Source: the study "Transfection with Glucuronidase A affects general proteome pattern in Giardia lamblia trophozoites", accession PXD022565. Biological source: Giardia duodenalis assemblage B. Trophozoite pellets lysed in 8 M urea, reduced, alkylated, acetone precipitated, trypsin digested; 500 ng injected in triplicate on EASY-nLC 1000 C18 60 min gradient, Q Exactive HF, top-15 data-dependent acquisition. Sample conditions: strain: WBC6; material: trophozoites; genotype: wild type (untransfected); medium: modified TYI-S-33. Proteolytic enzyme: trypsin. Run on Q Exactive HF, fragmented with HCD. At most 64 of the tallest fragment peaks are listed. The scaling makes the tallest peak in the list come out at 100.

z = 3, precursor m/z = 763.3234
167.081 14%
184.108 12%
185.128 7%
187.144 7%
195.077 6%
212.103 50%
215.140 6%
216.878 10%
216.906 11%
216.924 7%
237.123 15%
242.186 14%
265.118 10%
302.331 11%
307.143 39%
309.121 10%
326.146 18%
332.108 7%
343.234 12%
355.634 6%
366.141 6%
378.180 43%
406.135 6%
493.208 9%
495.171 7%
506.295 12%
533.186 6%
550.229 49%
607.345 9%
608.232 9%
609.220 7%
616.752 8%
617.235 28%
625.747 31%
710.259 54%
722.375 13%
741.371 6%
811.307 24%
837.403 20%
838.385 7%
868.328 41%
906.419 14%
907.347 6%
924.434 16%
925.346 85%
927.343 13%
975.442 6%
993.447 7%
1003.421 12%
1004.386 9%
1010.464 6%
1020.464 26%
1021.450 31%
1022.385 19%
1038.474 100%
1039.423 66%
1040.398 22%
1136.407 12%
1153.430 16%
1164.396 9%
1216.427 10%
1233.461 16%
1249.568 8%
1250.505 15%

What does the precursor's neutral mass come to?
Taking the proton mass 1.00728 off the m/z and then multiplying by 3 gives 2286.948 Da.

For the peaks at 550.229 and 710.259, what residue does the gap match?
Measured gap 160.030 versus residue mass 160.031: a match to cysteine (C) with carbamidomethylation.

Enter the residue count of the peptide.
21 amino acid residues.

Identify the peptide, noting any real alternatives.
KLTYTDDSNPNNGGTC(cam)GDAC(cam)K
Confidence: near certain

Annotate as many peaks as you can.
internal NP-CO (184.108), internal LT-CO (187.144), internal NP (212.103), internal LT (215.140), internal TY-CO (237.123), b2 (242.186), internal TY (265.118), y2 (307.143), internal NPN (326.146), internal TDD (332.108), b3 (343.234), y6++ (355.634), y3 (378.180), y4 (493.208), internal YTDD (495.171), b4 (506.295), y5 (550.229), b5 (607.345), y12-NH3++ (617.235), y12++ (625.747), y6 (710.259), b6 (722.375), y7 (811.307), b7 (837.403), y8 (868.328), b8-H2O (906.419), y9-H2O (907.347), b8 (924.434), y9 (925.346), b9-H2O (1020.464), b9-NH3 (1021.450), b9 (1038.474), y11-NH3 (1136.407), y11 (1153.430), y12-NH3 (1233.461), b11 (1249.568)

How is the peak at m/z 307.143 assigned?
The peak at m/z 307.143 is the ion y2, which here means the last 2 residues (CK), charge 1+.

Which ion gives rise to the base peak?
The signal at m/z 1038.474 is annotated b9: the first 9 residues (KLTYTDDSN), charge 1+.

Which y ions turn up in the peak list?
y2, y3, y4, y5, y6, y7, y8, y9, y11 and y12.

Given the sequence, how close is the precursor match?
The theoretical value, m/z 763.3233, yields a relative error of +0.1 ppm.